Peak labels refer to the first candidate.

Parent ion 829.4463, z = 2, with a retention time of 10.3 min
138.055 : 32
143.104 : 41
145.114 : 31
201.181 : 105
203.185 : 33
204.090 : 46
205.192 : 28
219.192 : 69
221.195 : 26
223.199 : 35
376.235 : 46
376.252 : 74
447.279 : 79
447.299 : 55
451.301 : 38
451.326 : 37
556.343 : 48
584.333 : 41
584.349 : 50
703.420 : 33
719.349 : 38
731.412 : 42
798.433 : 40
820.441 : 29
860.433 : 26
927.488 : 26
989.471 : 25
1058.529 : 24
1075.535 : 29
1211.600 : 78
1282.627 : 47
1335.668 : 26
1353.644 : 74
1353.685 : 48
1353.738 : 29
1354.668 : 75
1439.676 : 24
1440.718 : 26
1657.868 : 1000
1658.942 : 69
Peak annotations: 376.252 b1 | 447.279 b2 | 451.326 y1 | 556.343 a3 | 584.349 b3 | 703.420 a4 | 731.412 b4 | 798.433 y4 | 820.441 precursor-H2O++ | 927.488 y5 | 1058.529 b7-H2O | 1211.600 y7 | 1282.627 y8
Proposed sequence: [+304.2054]-AAHFEESMK[+304.2054]
Est. probability: 99%
Next best: none close
Modifications: an iTRAQ 8-plex tag on the N-terminus and an iTRAQ 8-plex tag on K9
Chemical formula: C59[13C]14H116N18[15N]2O21S
Monoisotopic mass: 1656.8755 Da
Precursor mass error: +1.5 ppm
Cleavages seen: 6 of 8
Measured neutral mass: 1656.878 Da
Stretches of unproven order: E6-M8

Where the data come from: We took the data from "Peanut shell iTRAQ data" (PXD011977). The sample was sourced from Arachis hypogaea. Proteomic identification and quantitation of peanut shells under different treatment conditions. Samples were iTRAQ-labelled, pooled into two multiplexed sets, and each set was separated into high-pH reversed-phase fractions analysed by LC-MS/MS. Recorded for this sample: run type: fraction series; material: shell; extract: high-pH reversed-phase peptide fraction; itraq channels: mixed treatment conditions. The protease used was trypsin. Instrument = TripleTOF 5600.